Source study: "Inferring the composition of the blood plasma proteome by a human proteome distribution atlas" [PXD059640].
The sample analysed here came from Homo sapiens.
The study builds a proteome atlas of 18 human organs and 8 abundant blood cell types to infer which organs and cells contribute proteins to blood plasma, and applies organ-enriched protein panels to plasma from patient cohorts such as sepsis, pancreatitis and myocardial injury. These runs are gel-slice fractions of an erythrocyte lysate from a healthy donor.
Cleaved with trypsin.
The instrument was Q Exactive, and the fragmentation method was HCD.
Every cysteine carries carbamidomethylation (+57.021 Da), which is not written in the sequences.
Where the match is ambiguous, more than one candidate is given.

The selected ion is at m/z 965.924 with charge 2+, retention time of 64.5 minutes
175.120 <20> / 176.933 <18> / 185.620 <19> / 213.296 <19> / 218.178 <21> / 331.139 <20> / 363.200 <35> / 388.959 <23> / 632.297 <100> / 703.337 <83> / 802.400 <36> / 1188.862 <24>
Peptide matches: {"LGCYFCNDVVAPGDSTR": 0.90}
Elemental formula: C81H123N23O28S2; Intensity explained: 70%; Backbone bonds with an ion: 6 of 16; Protein match: Ubiquitin-like modifier-activating enzyme ATG7 (ATG7, O95352); Location: 548-564; Taxon: Homo sapiens
Ion assignments:
ion	m/z
y6	632.297
y7	703.337
y8	802.400
y3	363.200
y1	175.120
b3	331.139